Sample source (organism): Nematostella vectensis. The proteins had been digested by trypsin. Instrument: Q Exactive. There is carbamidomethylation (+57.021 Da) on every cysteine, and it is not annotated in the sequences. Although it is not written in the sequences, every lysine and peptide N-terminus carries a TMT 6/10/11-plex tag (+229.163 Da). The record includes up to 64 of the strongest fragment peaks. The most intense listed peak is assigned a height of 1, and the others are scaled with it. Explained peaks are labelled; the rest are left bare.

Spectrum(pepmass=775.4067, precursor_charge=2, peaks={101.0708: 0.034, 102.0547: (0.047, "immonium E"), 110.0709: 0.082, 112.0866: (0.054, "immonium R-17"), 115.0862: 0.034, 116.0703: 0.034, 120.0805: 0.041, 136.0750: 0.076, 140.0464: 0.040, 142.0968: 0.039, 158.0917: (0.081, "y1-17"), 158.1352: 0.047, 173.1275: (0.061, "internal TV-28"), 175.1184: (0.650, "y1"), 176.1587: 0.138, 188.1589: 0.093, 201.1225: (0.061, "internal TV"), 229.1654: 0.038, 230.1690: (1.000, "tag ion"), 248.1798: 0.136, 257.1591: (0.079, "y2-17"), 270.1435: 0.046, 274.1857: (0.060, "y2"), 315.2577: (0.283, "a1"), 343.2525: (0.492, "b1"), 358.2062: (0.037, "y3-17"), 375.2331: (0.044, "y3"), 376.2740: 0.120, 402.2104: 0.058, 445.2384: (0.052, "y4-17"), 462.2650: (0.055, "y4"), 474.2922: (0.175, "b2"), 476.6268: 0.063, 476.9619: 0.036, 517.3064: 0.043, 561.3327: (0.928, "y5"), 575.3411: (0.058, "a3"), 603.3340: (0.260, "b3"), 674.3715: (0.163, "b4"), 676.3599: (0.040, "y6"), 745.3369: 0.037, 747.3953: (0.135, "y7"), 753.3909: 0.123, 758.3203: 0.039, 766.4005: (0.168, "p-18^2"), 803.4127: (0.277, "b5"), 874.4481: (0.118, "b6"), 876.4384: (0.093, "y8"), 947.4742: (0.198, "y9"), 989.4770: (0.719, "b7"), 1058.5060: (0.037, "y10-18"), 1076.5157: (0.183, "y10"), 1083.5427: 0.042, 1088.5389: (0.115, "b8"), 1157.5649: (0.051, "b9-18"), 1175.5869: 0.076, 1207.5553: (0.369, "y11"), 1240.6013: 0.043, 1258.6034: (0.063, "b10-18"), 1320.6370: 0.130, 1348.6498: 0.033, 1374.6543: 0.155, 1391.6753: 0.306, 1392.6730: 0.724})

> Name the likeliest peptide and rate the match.
1) LMEAEADVSTVR, very high